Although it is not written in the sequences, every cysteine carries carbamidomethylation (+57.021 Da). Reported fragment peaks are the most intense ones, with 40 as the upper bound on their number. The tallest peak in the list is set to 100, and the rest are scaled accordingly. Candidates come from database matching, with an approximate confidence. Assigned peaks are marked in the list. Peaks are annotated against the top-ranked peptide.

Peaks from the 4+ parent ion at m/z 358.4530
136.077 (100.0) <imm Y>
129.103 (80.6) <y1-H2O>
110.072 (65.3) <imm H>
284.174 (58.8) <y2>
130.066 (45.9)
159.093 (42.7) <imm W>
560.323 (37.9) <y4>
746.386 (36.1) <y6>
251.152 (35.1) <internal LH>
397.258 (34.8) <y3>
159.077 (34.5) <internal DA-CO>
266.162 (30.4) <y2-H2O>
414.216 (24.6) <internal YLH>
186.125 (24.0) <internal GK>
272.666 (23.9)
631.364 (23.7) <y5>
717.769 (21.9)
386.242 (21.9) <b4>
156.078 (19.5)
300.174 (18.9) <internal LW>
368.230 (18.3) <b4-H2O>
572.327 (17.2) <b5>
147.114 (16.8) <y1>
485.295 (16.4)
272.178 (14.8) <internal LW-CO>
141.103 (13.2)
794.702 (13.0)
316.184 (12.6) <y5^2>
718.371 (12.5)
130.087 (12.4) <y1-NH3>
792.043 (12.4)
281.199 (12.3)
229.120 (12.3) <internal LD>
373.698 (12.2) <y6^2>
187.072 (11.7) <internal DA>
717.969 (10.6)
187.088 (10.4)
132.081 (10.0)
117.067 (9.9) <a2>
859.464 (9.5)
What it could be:
- SGKLWLDAYLHK: 0.99
Modifications: none
Chemical formula: C68H103N17O17
Precursor error: +7.7 ppm
Explained intensity: 78%
Protein match: Acyl-CoA 6-desaturase (FADS2, O95864)
Protein's organism: Homo sapiens
Measured neutral mass: 1429.783 Da

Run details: The sample was sourced from Homo sapiens. Conditions of this sample: extract: whole proteome; method: triplex SILAC (light/medium/heavy), basic reversed-phase fractionation, Q Exactive; silac mix: light DMSO, medium lenalidomide 1 uM, heavy lenalidomide 10 uM; fraction: 21. Protease used: trypsin. Dissociation method: HCD.